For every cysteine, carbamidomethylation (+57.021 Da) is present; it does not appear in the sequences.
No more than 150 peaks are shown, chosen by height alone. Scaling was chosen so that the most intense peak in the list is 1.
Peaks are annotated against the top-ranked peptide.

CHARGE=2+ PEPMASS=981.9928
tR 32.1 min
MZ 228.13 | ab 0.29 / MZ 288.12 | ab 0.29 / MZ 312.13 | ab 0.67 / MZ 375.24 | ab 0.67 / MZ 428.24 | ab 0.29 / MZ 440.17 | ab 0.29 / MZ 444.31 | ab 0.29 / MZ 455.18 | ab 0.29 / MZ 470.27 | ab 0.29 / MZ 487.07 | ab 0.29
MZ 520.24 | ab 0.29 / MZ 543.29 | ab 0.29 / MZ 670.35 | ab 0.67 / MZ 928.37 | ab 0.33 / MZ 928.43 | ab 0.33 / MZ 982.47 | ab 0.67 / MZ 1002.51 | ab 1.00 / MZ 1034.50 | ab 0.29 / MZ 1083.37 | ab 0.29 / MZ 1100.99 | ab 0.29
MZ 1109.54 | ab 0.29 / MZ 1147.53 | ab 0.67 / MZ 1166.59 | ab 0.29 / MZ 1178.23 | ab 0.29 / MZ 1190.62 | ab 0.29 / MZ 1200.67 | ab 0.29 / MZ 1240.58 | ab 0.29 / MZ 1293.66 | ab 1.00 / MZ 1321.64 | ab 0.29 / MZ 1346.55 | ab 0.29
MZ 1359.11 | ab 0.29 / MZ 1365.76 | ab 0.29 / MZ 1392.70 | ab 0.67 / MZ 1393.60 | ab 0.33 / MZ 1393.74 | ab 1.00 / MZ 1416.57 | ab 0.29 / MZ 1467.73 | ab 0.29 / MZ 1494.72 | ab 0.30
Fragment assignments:
mz,ion
375.24,y3 +SIR
1002.51,y9
1293.66,y11 +QY
1392.70,y12 +V
670.35,b6
1147.53,b10
440.17,b4-H2O
Best match: VNEDIVQYGEAEIQSIR
Estimated probability: 0.90
Modified residues: none | Chemical formula: C84H135N23O31 | Calculated mass: 1961.9694 Da | Precursor error: +0.8 ppm | Bond coverage: 5 of 16 | Residues the ladder does not order: V1-I5, Q7-Y8, G9-E10, A11-Q14, S15-R17

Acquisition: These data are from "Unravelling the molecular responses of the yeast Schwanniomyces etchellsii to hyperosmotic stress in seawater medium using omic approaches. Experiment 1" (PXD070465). Conditions of this sample: organism: Schwanniomyces etchellsii; strain: CECT 11406; material: yeast cells. Proteins were proteolysed with trypsin. Measured on TripleTOF 6600+.